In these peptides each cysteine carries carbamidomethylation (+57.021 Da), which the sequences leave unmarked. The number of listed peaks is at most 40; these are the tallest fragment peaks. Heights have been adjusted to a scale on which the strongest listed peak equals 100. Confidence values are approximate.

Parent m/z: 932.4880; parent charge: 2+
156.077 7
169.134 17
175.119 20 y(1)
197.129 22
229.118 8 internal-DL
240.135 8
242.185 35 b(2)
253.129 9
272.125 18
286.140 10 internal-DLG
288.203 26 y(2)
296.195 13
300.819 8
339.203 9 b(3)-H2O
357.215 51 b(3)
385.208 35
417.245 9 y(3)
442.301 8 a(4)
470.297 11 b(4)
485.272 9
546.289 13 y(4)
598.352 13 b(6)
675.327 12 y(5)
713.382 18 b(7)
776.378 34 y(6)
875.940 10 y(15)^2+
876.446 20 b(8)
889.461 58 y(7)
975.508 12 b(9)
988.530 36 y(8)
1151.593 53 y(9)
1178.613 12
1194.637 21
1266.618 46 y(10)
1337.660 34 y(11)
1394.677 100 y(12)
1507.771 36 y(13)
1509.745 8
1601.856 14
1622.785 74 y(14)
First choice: LKDLGADYVLTEEELR
Confidence in the match: firm
Chemical formula: C82H134N20O29
Mass error: -0.6 ppm
Explained intensity: 79%
Backbone bonds with an ion: 15 of 15
Protein match: Enoyl-[acyl-carrier-protein] reductase, mitochondrial (Mecr, Q9Z311)
Position in protein: 228-243
Protein's organism: Rattus norvegicus
Observed mass: 1862.961 Da

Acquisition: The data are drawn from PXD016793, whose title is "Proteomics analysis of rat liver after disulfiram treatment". Derived from Rattus norvegicus. The digest was prepared with trypsin. The measurements used Q Exactive as the mass spectrometer and HCD for fragmentation.